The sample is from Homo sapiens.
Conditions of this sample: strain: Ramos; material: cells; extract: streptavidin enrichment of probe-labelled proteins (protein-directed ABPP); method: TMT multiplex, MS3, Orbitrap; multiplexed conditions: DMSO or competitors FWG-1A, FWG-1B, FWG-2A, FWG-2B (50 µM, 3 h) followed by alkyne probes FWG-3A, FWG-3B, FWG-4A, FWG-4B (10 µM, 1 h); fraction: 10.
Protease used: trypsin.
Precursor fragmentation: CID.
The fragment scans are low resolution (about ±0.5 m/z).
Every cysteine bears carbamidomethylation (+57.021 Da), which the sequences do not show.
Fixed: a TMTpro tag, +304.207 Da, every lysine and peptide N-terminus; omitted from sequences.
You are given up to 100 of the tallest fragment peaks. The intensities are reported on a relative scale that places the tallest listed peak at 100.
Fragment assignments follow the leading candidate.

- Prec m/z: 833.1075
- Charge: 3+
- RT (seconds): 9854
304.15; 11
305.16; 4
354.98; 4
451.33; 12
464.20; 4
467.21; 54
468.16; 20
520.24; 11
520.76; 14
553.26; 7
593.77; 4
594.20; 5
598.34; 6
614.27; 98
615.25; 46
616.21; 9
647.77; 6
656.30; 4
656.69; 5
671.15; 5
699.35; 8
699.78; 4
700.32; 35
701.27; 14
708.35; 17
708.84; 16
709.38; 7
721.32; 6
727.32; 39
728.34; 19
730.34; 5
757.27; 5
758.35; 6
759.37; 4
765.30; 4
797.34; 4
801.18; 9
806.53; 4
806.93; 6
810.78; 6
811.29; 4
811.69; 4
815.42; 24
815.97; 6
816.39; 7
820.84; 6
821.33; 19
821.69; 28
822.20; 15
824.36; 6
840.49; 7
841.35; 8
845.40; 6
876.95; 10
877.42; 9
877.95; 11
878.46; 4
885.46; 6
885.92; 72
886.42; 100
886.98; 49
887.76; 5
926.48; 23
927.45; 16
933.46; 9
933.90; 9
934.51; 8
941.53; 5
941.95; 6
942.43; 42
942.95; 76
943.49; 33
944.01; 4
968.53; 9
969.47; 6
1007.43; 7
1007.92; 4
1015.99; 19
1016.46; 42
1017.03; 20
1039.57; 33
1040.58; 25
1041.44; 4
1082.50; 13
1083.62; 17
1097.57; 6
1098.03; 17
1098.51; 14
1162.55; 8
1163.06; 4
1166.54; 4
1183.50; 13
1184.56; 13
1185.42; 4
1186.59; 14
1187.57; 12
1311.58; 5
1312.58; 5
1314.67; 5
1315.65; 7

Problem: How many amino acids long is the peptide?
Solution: Its length is 17 residues.

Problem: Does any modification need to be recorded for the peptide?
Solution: No modification to report.

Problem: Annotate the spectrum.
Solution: 304.15: y2, 467.21: y3, 614.27: y4, 727.32: y5, 840.49: y6, 968.53: y7, 1082.50: y8, 1183.50: y9, 1311.58: y10, 656.30: y10^2+, 553.26: b2, 700.32: b3, 797.34: b4, 926.48: b5, 1039.57: b6, 520.24: b6^2+, 1186.59: b7, 1314.67: b8, 708.35: b9^2+, 886.42: b12^2+, 942.95: b13^2+, 1016.46: b14^2+, 1098.03: b15^2+, 1166.54: y9-NH3, 876.95: b12-H2O^2+, 933.46: b13-H2O^2+, 468.16: y3 isotope, 615.25: y4 isotope, 701.27: b3 isotope, 728.34: y5 isotope, 927.45: b5 isotope, 969.47: y7 isotope, 1040.58: b6 isotope, 1187.57: b7 isotope

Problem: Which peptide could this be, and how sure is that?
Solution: TFFPEIFQTNQLLFYER
Match confidence: very high, 99%